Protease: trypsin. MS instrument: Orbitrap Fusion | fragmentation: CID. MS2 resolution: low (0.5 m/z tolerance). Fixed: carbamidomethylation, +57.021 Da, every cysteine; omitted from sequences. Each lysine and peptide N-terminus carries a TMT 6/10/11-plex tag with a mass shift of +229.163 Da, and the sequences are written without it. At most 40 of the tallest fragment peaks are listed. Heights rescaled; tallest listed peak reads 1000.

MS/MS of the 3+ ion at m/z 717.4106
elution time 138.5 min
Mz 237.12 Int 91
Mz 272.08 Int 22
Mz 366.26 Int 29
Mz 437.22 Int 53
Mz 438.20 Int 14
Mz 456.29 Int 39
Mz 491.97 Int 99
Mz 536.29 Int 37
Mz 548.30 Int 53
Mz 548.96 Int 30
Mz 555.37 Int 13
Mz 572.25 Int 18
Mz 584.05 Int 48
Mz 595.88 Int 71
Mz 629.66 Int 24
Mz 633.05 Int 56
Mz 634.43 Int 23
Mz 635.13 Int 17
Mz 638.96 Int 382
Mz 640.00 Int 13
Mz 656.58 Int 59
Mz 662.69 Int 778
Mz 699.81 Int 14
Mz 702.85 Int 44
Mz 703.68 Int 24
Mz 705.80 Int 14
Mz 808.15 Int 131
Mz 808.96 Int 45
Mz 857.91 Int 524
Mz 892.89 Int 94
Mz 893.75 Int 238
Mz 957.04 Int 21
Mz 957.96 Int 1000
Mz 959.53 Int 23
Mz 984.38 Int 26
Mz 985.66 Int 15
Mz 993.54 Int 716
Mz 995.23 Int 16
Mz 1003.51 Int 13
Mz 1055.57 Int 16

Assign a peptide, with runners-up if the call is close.
  LLVNNQALATHPLVAEAF (prob. 99%)

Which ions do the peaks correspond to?
* 237.12 = y2
* 366.26 = y3
* 437.22 = y4
* 536.29 = y5
* 1055.57 = y10
* 456.29 = b2
* 555.37 = b3
* 491.97 = b7 2+
* 548.30 = b8 2+
* 584.05 = b9 2+
* 634.43 = b10 2+
* 702.85 = b11 2+
* 808.15 = b13 2+
* 857.91 = b14 2+
* 892.89 = b15 2+
* 957.96 = b16 2+
* 993.54 = b17 2+
* 438.20 = y4 iso1

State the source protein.
Uncharacterized protein (PAPYR_10154, A0ABQ8U6N1), residues 260 to 277.